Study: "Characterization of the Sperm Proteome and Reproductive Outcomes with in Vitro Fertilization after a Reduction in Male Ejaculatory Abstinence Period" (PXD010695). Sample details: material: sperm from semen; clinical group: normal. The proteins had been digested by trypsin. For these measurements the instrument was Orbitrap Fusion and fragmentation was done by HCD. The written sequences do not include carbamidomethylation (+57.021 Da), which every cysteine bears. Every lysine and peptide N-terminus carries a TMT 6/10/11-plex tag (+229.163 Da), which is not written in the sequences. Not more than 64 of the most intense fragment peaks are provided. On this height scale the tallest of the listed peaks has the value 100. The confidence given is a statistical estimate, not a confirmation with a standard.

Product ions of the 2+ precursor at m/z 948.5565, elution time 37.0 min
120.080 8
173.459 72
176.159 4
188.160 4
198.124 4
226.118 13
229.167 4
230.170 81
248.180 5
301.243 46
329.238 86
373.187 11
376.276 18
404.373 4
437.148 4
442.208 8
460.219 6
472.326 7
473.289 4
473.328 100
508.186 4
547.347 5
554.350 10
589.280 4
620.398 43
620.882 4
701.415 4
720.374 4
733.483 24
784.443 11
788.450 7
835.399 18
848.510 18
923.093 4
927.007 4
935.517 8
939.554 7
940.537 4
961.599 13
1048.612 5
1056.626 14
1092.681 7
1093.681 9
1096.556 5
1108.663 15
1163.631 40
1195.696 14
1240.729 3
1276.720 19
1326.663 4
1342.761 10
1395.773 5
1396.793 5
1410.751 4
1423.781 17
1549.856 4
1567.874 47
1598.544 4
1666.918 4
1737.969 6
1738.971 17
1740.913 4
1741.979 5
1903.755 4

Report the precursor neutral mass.
By the relation M = (m/z − 1.00728) × 2, M is 1895.098 Da.

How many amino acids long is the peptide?
It has 12 residues.

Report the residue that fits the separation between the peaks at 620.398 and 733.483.
Gap: 113.085 | Match: leucine or isoleucine (L/I) | Residue mass: 113.084

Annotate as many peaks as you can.
mz,ion
376.276,y1 +K
473.328,y2 +P
620.398,y3 +F
733.483,y4 +I
848.510,y5 +D
961.599,y6 +L
1108.663,y7 +F
1195.696,y8 +S
1342.761,y9 +F
1567.874,y11 +PQ
784.443,y11^2+
329.238,b1 +V
554.350,b3 +PQ
701.415,b4 +F
788.450,b5 +S
935.517,b6 +F
1048.612,b7 +L
1163.631,b8 +D
1276.720,b9 +I
1423.781,b10 +F
1549.856,y11-18
301.243,a1
939.554,p-18^2+
198.124,int PQ-28
226.118,int PQ
373.187,int PQF
460.219,int PQFS
720.374,int PQFSFL
120.080,imm. F
230.170,whole tag

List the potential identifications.
VPQFSFLDIFPK [99%]

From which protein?
E3 ubiquitin-protein ligase RNF213 (RNF213, Q63HN8), residues 2118 to 2129.

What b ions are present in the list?
b1, b3, b4, b5, b6, b7, b8, b9 and b10.

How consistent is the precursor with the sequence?
The theoretical m/z is 948.5554, which gives an error of +1.2 ppm.

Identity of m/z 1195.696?
At m/z 1195.696 the ion is y8, which denotes the last 8 residues (SFLDIFPK), charge 1+.